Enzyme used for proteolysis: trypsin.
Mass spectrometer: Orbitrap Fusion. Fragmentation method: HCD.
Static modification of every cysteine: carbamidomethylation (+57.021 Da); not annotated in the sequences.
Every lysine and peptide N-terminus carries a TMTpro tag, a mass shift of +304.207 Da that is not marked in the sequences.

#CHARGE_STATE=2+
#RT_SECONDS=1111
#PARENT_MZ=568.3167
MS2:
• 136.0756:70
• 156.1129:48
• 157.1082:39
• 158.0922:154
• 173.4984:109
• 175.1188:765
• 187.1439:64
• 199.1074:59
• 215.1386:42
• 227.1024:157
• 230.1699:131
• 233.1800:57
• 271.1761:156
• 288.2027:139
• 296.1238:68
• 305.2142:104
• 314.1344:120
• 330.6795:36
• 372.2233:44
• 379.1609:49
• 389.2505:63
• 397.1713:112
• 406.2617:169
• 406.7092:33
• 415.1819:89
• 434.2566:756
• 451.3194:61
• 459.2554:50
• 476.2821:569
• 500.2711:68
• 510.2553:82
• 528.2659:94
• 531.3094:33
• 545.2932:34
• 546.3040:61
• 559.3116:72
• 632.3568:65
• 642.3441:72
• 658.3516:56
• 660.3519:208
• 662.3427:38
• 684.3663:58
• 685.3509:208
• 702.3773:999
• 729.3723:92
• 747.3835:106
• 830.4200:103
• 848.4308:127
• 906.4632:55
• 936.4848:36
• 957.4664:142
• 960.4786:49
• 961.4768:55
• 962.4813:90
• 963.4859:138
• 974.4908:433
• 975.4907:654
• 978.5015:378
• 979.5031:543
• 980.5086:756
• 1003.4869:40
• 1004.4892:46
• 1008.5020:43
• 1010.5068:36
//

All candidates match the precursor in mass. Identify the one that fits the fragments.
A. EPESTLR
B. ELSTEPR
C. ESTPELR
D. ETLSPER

Select A (EPESTLR). How many b and y ions match? 10 for A, 3 for B, 5 for C and 3 for D.

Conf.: very high, 99%
Assigned peaks: {"y6": 702.3773, "y1": 175.1188, "b1": 434.2566, "y4": 476.2821, "b3": 660.3519, "y6-NH3": 685.3509, "a1": 406.2617, "int. PE": 227.1024, "y2-NH3": 271.1761, "y1-NH3": 158.0922, "y2": 288.2027, "b5": 848.4308, "int. PES": 314.1344, "b4": 747.3835, "tag ion": 305.2142, "b5-H2O": 830.4200, "int. PESTL": 528.2659, "b4-H2O": 729.3723, "int. PEST": 415.1819, "b3-H2O": 642.3441, "parent-H2O(2+)": 559.3116, "int. PES-H2O": 296.1238, "a3": 632.3568, "int. TL-CO": 187.1439, "y3": 389.2505, "int. PE-CO": 199.1074, "y6-H2O": 684.3663, "y4-NH3": 459.2554, "y3-NH3": 372.2233, "int. TL": 215.1386, "y1-H2O": 157.1082, "b2": 531.3094}